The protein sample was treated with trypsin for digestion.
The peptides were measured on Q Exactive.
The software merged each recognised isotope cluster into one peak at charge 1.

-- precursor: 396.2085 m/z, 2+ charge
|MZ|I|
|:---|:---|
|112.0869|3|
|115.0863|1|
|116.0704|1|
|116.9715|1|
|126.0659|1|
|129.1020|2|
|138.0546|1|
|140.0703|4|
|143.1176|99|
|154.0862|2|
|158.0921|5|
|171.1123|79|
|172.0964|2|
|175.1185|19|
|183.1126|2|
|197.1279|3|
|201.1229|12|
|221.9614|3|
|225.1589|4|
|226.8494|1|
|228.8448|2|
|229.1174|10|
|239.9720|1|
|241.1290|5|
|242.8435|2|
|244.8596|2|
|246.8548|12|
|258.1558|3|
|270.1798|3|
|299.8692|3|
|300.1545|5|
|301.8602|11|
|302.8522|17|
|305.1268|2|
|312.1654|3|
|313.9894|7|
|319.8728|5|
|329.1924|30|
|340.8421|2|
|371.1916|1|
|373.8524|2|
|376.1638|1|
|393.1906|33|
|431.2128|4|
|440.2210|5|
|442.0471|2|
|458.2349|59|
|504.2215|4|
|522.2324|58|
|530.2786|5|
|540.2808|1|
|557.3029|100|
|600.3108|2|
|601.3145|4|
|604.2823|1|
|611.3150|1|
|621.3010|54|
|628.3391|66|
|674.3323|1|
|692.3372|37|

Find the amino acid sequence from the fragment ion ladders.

The neutral mass calculated from the precursor m/z 396.2085 and charge 2+ is 790.402 Da.

y ions read from the C-terminal end; the starting point is water plus a proton (19.018):
y1 175.1185: +156.1007 = R
y3 393.1906: +218.0721 = a gap that fits A + M(+15.99), or M + S (order open)
y4 522.2324: +129.0418 = E
y5 621.3010: +99.0686 = V
y6 692.3372: +71.0362 = A
The gap from the last y ion to the whole peptide (MH+) is 99.07, which corresponds to V

The b series is read from the N-terminus and starts from a proton (1.007):
b2 171.1123: +170.1050 = a gap that fits A + V, or G + L/I (order open)
b3 270.1798: +99.0675 = V

Partial sequence: VAVE<218.0721>R.

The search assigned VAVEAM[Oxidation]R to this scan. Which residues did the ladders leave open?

218.0721 Da is AM[Oxidation], whose residues add up to 218.073.
The whole peptide comes to 790.401 Da, against 790.402 measured.

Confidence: secure
Ion assignments:
- imm(R-NH3), 112.0869
- a2+, 143.1176
- y1-NH3+, 158.0921
- b2+, 171.1123
- y1+, 175.1185
- int VE-CO, 201.1229
- int VE, 229.1174
- y2-CH4SO+, 258.1558
- b3+, 270.1798
- int AVE, 300.1545
- y2-NH3+, 305.1268
- y3-CH4SO+, 329.1924
- int AVEA, 371.1916
- y3-NH3+, 376.1638
- y3+, 393.1906
- y4-CH4SO+, 458.2349
- y4-H2O+, 504.2215
- y4+, 522.2324
- y5-CH4SO+, 557.3029
- y5+, 621.3010
- y6-CH4SO+, 628.3391
- y6-H2O+, 674.3323
- y6+, 692.3372